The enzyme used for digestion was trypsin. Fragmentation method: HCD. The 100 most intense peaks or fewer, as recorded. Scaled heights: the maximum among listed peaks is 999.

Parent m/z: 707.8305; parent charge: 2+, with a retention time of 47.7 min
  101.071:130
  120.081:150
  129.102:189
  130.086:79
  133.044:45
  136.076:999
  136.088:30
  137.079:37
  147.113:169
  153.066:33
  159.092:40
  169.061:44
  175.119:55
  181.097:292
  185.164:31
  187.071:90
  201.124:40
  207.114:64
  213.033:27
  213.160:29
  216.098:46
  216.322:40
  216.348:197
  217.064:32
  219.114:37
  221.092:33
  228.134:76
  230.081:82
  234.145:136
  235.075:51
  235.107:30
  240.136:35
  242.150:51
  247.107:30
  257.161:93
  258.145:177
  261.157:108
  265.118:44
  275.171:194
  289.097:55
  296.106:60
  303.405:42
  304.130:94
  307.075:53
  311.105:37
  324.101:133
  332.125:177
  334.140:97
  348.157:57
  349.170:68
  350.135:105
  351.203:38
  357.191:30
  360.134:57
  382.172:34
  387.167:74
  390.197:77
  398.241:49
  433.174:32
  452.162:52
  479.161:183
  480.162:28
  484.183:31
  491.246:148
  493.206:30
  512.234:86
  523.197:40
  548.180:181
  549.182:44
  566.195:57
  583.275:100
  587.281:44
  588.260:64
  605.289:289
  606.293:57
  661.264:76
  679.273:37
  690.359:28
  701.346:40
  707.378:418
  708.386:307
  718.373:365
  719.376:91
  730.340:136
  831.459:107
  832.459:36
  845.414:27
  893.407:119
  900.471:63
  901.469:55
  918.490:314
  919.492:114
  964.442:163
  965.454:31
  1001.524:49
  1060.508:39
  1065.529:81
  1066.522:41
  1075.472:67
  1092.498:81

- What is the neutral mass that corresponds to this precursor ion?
  1413.646 Da; that is (m/z − 1.00728) times 2.

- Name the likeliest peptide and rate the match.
  EGYM[+15.9949]SLLNTDQK
Assignment confidence: 99%

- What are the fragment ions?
  - 136.076: Y immonium
- 718.373: y_6
- 918.490: y_8
- 605.289: y_5
- 275.171: y_2
- 129.102: y_1-H2O
- 479.161: b_4-H2O
- 258.145: y_2-NH3
- 332.125: b_3-H2O
- 147.113: y_1
- 491.246: y_4
- 101.071: Q immonium
- 919.492: y_8 M+1
- 831.459: y_7
- 350.135: b_3
- 257.161: y_2-H2O
- 719.376: y_6 M+1
- 187.071: b_2
- 1065.529: y_9
- 130.086: y_1-NH3
- 390.197: y_3
- 228.134: int. LN
- 588.260: y_5-NH3
- 900.471: y_8-H2O
- 348.157: int. M[+15.9949]SL
- 606.293: y_5 M+1
- 566.195: b_5-H2O
- 901.469: y_8-H2O M+1
- 235.075: int. M[+15.9949]S
- 1001.524: y_9-CH4SO
- 216.098: int. NT
- 587.281: y_5-H2O
- 169.061: b_2-H2O
- 201.124: int. SL
- 701.346: y_6-NH3
- 311.105: int. YM[+15.9949]
- 679.273: b_6-H2O
- 137.079: Y immonium M+1
- 832.459: y_7 M+1
- 221.092: int. GY
- 433.174: b_4-CH4SO
- 217.064: int. M[+15.9949]S-H2O
- 480.162: b_4-H2O M+1